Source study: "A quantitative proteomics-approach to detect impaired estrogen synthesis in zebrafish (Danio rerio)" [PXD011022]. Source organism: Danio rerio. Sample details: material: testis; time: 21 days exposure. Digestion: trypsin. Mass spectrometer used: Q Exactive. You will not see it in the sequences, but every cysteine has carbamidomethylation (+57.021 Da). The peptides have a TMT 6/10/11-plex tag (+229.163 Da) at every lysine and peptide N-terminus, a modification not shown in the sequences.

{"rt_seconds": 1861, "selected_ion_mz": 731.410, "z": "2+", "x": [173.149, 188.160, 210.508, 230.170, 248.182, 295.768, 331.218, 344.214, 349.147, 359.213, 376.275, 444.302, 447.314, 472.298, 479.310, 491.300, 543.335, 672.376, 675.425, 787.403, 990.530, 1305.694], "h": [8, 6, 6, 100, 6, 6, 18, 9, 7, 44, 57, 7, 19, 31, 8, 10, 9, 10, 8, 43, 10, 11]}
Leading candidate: EIAEDLADK (confidence 99%)
Monoisotopic mass: 1460.8128 Da | Intensity explained: 80% | From protein: Apolipoprotein C-I (apoc1, E9QDI1) | Residues the ladder does not order: L6-A7
Fragment ions: 376.275 y1, 491.300 y2, 675.425 y4, 990.530 y7, 359.213 b1, 472.298 b2, 543.335 b3, 672.376 b4, 787.403 b5, 331.218 a1, 444.302 a2, 230.170 cleaved tag